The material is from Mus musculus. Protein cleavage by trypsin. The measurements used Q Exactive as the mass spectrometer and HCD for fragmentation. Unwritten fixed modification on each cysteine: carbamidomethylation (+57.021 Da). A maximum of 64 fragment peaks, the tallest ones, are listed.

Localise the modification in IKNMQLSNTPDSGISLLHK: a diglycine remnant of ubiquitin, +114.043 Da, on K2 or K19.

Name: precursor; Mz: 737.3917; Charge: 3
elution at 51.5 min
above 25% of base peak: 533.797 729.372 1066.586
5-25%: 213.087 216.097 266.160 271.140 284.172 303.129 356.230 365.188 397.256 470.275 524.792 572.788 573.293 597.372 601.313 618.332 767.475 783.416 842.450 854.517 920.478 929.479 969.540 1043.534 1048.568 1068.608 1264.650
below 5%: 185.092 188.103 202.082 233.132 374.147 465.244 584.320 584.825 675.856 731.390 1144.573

The modification lies on K2, hence IK(gg)NMQLSNTPDSGISLLHK. With the modification on K2 there is a fit to y10^2 at 533.797, b5 at 729.372 and y10 at 1066.586; with it on K19 there is not.

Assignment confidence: 99%
Assignments:
185.092,internal PD-28
188.103,internal NT-28
202.082,internal SN
213.087,internal PD
216.097,internal NT
266.160,y2-18
284.172,y2
303.129,internal SNT
356.230,b2
365.188,b5^2
374.147,internal NMQ
397.256,y3
465.244,b7^2
470.275,b3
524.792,y10-18^2
533.797,y10^2
572.788,b9^2
573.293,b9^2 M+1
584.320,y11^2
584.825,y11^2 M+1
597.372,y5
601.313,b4
675.856,y13-18^2
729.372,b5
731.390,precursor-18^3
767.475,y7
842.450,b6
854.517,y8
929.479,b7
969.540,y9
1043.534,b8
1048.568,y10-18
1066.586,y10
1144.573,b9
1264.650,y12-17